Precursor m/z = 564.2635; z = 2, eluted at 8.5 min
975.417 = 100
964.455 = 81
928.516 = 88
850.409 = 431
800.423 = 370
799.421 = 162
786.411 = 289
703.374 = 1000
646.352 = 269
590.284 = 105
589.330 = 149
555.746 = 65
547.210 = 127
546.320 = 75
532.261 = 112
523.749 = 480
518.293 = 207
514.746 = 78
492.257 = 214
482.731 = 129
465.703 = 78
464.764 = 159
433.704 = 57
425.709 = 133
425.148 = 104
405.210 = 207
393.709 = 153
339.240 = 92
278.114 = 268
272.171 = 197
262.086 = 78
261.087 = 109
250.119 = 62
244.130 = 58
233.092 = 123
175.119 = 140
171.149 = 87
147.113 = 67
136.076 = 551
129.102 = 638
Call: YNM[+15.9949]GGALTER
Match probability: 99%
Next best: none close
Molecular formula: C46H74N14O17S
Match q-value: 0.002
Cleavage: one end was not made by the enzyme
Order not fixed by the main ion series: T8-E9
Peak annotations:
ion	m/z
y1	175.119
y3	405.210
y4	518.293
y5	589.330
y6	646.352
y7	703.374
y8	850.409
y8²⁺	425.709
y9	964.455
y9²⁺	482.731
b2	278.114
b3	425.148
y8-CH4SO	786.411
y8-CH4SO²⁺	393.709
b2-NH3	261.087
a2	250.119
prec-CH4SO²⁺	532.261
prec-NH3²⁺	555.746
int NM[+15.9949]	262.086
Imm-Y	136.076

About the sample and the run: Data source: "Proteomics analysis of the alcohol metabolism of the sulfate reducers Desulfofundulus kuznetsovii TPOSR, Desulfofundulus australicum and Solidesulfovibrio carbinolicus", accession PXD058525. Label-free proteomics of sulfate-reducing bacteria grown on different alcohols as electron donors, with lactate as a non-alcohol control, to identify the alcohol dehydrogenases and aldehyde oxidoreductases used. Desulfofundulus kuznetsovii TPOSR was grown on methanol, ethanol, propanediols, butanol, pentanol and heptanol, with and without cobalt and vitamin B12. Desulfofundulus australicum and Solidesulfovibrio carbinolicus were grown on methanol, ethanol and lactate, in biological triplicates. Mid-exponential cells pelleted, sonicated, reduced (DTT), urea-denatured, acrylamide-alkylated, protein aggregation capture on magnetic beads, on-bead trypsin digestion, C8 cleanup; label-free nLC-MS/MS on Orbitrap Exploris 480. Sample details: organism: Desulfofundulus kuznetsovii; strain: TPOSR; material: cells; genotype: wild type; treatment: electron donor: lactate (control); dose: 20 mM; time: mid-exponential phase; setting: 55 °C. Protein cleavage by trypsin. Peptides were fragmented with HCD and the spectra were recorded on Orbitrap Exploris 480.